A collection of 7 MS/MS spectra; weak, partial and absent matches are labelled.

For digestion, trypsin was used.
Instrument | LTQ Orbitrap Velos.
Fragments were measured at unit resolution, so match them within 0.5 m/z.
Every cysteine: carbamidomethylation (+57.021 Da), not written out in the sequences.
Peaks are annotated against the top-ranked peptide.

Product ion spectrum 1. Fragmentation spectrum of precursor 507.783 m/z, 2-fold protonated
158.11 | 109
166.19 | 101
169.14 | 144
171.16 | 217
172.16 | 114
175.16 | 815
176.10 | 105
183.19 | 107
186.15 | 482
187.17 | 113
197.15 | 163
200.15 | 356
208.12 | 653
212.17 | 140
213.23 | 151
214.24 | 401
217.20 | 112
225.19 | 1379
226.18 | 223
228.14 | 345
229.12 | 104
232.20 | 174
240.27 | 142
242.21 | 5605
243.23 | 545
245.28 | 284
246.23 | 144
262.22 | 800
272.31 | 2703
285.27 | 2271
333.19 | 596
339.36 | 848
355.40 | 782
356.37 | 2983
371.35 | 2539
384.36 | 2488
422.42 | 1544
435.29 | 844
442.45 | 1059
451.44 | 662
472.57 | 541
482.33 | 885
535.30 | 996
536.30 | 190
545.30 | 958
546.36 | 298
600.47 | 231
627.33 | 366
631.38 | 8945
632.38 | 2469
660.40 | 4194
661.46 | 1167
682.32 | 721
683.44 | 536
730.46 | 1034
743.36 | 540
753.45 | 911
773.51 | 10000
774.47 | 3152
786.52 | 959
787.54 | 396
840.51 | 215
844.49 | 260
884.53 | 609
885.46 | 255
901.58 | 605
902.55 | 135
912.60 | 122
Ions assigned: [(175.16, "y1 +R"), (545.30, "y5"), (844.49, "y8 +TVV"), (901.58, "y9 +G"), (451.44, "y9^2+"), (171.16, "b2 +LG"), (371.35, "b4 +TV"), (840.51, "b9"), (627.33, "y6-17"), (884.53, "y9-17"), (600.47, "a7"), (272.31, "y2 or b3"), (442.45, "y9-18^2+ or a5"), (546.36, "y5 iso1"), (885.46, "y9-17 iso1"), (902.55, "y9 iso1")]
Putative IDs: {"LGTVVSADPR": 0.75, "LQIDEQLR": 0.10}
Neutral mass: 1013.551 Da

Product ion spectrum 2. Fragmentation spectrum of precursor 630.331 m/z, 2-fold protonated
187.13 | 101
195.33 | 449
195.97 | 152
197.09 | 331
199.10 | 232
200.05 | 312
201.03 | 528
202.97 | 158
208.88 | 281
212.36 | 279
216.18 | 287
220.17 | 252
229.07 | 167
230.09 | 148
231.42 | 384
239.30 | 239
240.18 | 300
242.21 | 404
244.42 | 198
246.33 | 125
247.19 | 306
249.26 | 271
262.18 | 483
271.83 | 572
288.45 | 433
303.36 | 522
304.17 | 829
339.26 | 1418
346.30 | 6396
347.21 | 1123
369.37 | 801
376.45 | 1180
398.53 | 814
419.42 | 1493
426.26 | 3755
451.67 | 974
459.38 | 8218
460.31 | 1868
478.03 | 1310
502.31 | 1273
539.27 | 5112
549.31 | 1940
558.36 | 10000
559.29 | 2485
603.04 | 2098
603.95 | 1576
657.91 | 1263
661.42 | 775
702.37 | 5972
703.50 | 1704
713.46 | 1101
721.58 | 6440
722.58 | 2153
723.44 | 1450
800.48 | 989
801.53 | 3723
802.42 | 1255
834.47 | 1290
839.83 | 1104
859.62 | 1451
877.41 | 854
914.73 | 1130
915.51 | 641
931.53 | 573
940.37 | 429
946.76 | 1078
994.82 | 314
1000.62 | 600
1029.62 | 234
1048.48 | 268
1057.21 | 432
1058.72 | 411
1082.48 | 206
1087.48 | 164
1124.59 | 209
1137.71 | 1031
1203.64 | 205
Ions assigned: [(346.30, "y3 +NGR"), (459.38, "y4 +I"), (558.36, "y5 +V"), (721.58, "y6 +Y"), (834.47, "y7 +L"), (240.18, "b2 +(-17.03)-QQ"), (426.26, "b3 +W"), (539.27, "b4 +L"), (702.37, "b5 +Y"), (801.53, "b6 +V"), (1000.62, "a8"), (460.31, "y4 iso1"), (559.29, "y5 iso1"), (703.50, "b5 iso1"), (722.58, "y6 iso1"), (802.42, "b6 iso1")]
Putative IDs: {"(-17.03)-QQWLYVINGR": 0.99}
Share of listed intensity explained: 60%; Neutral mass: 1258.647 Da

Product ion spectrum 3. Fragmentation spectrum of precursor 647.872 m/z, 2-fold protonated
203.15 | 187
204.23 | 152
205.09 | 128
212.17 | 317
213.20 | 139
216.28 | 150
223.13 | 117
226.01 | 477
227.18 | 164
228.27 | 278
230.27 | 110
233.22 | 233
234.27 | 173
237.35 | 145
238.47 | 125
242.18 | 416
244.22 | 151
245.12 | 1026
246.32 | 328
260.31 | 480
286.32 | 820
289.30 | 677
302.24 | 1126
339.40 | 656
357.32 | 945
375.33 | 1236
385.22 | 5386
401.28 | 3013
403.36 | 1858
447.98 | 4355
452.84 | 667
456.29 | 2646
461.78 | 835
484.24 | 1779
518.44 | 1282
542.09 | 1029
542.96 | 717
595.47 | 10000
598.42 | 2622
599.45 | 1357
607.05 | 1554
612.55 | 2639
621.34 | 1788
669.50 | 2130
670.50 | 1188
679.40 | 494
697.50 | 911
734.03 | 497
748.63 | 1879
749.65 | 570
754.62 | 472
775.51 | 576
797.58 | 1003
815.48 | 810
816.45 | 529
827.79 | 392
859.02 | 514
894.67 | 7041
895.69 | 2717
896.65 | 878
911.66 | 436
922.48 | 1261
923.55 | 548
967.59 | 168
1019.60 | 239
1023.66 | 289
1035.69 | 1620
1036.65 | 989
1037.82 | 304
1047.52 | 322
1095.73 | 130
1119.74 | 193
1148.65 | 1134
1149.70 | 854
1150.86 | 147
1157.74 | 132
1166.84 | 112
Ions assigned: [(260.31, "y2 +IK"), (598.42, "y5 +PQL"), (669.50, "y6 +A"), (797.58, "y7 +K"), (894.67, "y8 +P"), (447.98, "y8^2+"), (286.32, "b3 +LGD"), (401.28, "b4 +D"), (697.50, "b7 +PKA"), (922.48, "b9 +PQ"), (461.78, "b9^2+"), (1035.69, "b10 +L"), (518.44, "b10^2+"), (1148.65, "b11 +I"), (242.18, "y2-18"), (679.40, "b7-18"), (599.45, "y5 iso1"), (670.50, "y6 iso1"), (895.69, "y8 iso1"), (923.55, "b9 iso1"), (1036.65, "b10 iso1"), (1149.70, "b11 iso1")]
Putative IDs: {"LGDDPKAPQLIK": 0.99}
Share of listed intensity explained: 43%; Neutral mass: 1293.729 Da

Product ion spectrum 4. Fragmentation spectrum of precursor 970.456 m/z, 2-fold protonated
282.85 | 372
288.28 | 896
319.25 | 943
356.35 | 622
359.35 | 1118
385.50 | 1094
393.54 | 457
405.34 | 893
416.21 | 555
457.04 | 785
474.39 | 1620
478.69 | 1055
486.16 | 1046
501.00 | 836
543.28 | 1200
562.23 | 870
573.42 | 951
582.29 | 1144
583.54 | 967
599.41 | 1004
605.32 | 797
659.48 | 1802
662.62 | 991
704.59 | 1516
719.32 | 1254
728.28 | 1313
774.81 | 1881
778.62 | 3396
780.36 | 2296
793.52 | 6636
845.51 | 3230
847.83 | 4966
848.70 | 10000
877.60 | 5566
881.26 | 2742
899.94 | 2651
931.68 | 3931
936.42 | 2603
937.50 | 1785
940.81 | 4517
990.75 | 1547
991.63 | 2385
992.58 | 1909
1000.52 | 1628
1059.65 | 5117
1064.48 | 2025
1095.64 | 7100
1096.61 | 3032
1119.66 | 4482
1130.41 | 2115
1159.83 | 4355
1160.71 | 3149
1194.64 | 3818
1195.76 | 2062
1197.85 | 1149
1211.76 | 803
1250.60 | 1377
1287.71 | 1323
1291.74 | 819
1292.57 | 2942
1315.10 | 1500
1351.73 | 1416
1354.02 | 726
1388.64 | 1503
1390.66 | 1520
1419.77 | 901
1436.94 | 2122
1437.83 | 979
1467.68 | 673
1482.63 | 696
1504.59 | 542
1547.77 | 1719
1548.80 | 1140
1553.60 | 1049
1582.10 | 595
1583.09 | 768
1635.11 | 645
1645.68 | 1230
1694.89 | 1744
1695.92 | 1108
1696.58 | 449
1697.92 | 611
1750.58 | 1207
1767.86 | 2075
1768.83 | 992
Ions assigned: [(288.28, "y2 +LR"), (359.35, "y3 +A"), (474.39, "y4 +D"), (573.42, "y5 +V"), (793.52, "y7 +GY"), (1095.64, "y10 +GNM"), (1194.64, "y11 +V"), (1436.94, "y13 +EI"), (845.51, "b7"), (1419.77, "y13-17"), (605.32, "a5"), (1096.61, "y10 iso1"), (1195.76, "y11 iso1"), (1437.83, "y13 iso1")]
Putative IDs: {"AWMDEIVGNMGYVDALR": 0.99}
Share of listed intensity explained: 22%; Neutral mass: 1938.897 Da

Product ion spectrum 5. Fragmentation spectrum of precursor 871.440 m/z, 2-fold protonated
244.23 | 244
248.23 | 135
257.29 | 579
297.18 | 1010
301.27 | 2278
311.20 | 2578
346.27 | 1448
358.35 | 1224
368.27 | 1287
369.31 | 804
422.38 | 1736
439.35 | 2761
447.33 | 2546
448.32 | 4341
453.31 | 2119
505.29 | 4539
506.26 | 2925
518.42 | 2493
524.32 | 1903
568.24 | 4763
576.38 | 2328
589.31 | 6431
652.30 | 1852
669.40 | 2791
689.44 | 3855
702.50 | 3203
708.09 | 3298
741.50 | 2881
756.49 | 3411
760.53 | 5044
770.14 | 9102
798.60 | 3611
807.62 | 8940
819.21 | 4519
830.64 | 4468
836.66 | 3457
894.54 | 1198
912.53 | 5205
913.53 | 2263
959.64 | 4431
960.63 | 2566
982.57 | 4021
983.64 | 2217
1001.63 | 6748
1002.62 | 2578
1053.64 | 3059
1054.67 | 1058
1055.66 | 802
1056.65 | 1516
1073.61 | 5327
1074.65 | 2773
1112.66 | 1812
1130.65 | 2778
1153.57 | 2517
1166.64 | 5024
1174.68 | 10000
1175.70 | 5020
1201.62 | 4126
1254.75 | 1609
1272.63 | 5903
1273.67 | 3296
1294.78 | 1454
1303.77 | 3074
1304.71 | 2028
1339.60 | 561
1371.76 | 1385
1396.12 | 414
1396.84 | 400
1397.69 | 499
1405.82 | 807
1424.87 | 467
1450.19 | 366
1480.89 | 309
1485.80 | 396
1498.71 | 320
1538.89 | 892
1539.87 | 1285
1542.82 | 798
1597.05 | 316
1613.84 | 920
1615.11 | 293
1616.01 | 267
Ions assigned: [(346.27, "y3 +AKK"), (447.33, "y4 +T"), (518.42, "y5 +A"), (589.31, "y6 +A"), (702.50, "y7 +I"), (830.64, "y8 +Q"), (959.64, "y9 +E"), (1073.61, "y10 +N"), (1174.68, "y11 +T"), (1303.77, "y12 +E"), (311.20, "b3 +(-17.03)-QAQ"), (439.35, "b4 +Q"), (568.24, "b5 +E"), (669.40, "b6 +T"), (912.53, "b8 +NE"), (1153.57, "b10 +QI"), (1396.84, "b13 +AAT"), (798.60, "b15^2+ +AK"), (257.29, "y2-18"), (1056.65, "y10-17"), (1542.82, "y14-17"), (1613.84, "y15-17"), (652.30, "b6-17"), (913.53, "b8 iso1"), (960.63, "y9 iso1"), (1074.65, "y10 iso1"), (1175.70, "y11 iso1"), (1304.71, "y12 iso1")]
Putative IDs: {"(-17.03)-QAQQETNEQIAATAKK": 0.99}
Share of listed intensity explained: 41%; Neutral mass: 1740.865 Da

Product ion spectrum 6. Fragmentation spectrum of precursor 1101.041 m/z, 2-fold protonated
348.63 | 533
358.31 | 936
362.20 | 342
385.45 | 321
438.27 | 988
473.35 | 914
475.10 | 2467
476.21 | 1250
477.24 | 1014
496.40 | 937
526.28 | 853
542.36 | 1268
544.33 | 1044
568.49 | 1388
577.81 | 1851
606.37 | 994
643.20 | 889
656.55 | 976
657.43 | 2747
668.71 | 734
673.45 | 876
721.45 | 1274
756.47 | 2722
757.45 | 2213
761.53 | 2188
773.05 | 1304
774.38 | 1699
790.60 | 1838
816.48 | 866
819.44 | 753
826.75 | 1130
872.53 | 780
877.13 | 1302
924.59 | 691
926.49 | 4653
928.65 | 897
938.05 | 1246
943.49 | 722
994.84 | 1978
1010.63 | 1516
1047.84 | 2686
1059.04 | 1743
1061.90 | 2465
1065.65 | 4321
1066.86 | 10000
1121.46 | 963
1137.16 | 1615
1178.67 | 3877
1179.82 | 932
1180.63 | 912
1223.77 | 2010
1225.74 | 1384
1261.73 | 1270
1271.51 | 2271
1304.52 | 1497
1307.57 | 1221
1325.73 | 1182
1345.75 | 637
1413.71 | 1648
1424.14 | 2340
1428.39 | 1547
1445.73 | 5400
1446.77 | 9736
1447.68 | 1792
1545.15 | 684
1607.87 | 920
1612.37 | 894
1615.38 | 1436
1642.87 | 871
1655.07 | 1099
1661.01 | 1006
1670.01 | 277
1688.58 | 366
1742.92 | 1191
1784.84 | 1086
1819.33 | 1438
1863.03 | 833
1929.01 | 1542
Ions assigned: [(496.40, "y4"), (1065.65, "y10"), (1178.67, "y11 +L"), (1445.73, "y14 +PAV"), (773.05, "y15^2+ +V"), (542.36, "b5"), (657.43, "b6 +D"), (756.47, "b7 +V"), (924.59, "b9 +PA"), (819.44, "y7-18"), (1179.82, "y11 iso1")]
Putative IDs: {"(-17.03)-QAPDFDVPAVLGNGEIVDSFK": 0.90}
Share of listed intensity explained: 19%; Neutral mass: 2200.067 Da

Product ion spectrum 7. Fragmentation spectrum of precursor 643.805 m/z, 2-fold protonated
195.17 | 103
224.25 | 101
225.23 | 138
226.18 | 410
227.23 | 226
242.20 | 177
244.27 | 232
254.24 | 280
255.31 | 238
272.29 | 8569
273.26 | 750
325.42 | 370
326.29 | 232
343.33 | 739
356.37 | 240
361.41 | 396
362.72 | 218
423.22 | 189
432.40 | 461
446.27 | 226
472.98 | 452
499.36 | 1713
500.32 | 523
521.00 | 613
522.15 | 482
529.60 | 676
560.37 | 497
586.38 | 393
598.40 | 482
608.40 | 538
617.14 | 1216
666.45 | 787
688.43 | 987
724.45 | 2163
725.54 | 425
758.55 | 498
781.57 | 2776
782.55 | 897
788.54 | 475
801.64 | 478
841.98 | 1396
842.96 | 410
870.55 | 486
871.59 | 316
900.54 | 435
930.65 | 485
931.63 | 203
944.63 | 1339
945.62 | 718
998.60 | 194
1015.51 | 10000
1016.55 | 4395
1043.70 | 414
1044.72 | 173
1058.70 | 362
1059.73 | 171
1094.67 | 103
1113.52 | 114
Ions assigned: [(272.29, "y2 +PR"), (758.55, "y6"), (944.63, "y7 +W"), (472.98, "y7^2+"), (1058.70, "y8 +N"), (343.33, "b3 +DIN"), (666.45, "b5 +WH"), (900.54, "b7 +PH"), (1015.51, "b8 +D"), (254.24, "y2-18"), (998.60, "b8-17"), (499.36, "b8-18^2+"), (1094.67, "b9-18"), (945.62, "y7 iso1"), (1016.55, "b8 iso1"), (1059.73, "y8 iso1")]
Putative IDs: {"DINWHPHDPR": 0.99}
Share of listed intensity explained: 58%; Neutral mass: 1285.595 Da